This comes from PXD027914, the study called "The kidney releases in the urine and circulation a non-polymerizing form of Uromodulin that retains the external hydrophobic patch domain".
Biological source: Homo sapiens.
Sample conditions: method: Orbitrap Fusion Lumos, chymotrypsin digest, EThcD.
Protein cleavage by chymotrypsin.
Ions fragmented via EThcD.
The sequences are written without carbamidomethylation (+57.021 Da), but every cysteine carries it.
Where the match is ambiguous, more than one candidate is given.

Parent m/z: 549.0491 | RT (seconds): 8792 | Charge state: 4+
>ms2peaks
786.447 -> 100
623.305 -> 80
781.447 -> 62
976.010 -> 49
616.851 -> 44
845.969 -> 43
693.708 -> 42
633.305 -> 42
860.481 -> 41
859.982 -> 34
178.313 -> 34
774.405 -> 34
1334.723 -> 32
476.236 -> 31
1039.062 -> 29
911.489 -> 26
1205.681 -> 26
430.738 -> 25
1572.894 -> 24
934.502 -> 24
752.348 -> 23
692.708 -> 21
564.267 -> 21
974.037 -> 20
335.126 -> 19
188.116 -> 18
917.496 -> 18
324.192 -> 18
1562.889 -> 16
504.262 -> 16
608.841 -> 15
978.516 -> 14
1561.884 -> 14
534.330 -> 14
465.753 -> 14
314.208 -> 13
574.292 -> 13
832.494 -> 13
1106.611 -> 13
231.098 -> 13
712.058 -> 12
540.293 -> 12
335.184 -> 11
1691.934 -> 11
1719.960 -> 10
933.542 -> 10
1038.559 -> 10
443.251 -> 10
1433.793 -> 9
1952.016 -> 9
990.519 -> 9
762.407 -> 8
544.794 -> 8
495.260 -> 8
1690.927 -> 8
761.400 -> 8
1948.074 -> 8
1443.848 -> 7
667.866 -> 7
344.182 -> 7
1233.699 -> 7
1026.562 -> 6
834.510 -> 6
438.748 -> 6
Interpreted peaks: 231.10 = b2, 344.18 = b3, 430.74 = z7 2+, 438.75 = y7 2+, 476.24 = c4, 495.26 = z8 2+, 504.26 = z4, 544.79 = z9 2+, 608.84 = z10 2+, 616.85 = y10 2+, 623.31 = c5, 633.31 = z5, 667.87 = c11 2+, 692.71 = z17 3+, 693.71 = c17 3+, 752.35 = c6, 761.40 = z6, 762.41 = z6+H, 781.45 = c13 2+, 786.45 = z13 2+, 845.97 = c14 2+, 859.98 = z14 2+, 860.48 = z14 2+ M+1, 911.49 = c15 2+, 917.50 = z15 2+, 974.04 = z16 2+, 976.01 = c16 2+, 978.52 = c8, 990.52 = z8+H, 1038.56 = z17 2+, 1106.61 = c9, 1205.68 = c10, 1334.72 = c11, 1433.79 = c12, 1443.85 = z12+H, 1561.88 = c13, 1562.89 = c13 M+1, 1572.89 = z13+H, 1690.93 = c14, 1691.93 = c14 M+1, 1719.96 = z14+H, 1948.07 = z16+H
Top hit: TELDFELIKVEVKEMEKL (confidence 99%)
Chemical formula: C99H165N21O32S
Monoisotopic mass: 2192.1650 Da
Error: +1.0 ppm
Bonds covered: 16 of 17
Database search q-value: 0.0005
Taxon: Homo sapiens
Precursor neutral mass: 2192.167 Da
Stretches of unproven order: none